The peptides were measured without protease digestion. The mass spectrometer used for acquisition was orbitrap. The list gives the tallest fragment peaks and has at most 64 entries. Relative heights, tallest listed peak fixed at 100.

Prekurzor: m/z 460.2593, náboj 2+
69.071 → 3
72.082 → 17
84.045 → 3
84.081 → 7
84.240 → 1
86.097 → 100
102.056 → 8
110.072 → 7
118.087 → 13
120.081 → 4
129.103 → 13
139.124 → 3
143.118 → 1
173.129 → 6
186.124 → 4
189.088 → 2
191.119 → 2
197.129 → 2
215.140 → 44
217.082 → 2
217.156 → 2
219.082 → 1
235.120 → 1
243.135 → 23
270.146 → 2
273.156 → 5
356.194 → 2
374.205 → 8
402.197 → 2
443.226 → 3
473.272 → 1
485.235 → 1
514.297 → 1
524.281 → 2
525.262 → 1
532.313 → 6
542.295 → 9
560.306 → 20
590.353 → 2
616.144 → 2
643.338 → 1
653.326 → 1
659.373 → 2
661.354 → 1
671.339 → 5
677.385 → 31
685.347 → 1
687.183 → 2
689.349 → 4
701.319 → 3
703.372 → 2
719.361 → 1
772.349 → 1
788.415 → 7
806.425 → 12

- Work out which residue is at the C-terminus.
  Valine, V.

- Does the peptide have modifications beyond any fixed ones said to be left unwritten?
  No, none.

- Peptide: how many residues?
  9 residues long.

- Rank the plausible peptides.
  IESGKTSVV
Probability: 99%

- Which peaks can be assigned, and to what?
  imm. L/I 86.097; a2 215.140; y7 677.385; b2 243.135; imm. V 72.082; y1 118.087; y8 806.425; imm. E 102.056; int(SGKT) 374.205; y8-H2O 788.415; imm. K-NH3 84.081; int(SGK) 273.156; int(GK) 186.124; imm. E-H2O 84.045; y7-H2O 659.373; b7 703.372; y6 590.353; int(ESGK) 402.197; int(ES) 217.082; int(TS) 189.088; y2 217.156; b7-H2O 685.347

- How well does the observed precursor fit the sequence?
  Theoretical m/z 460.2584; mass error +2.0 ppm.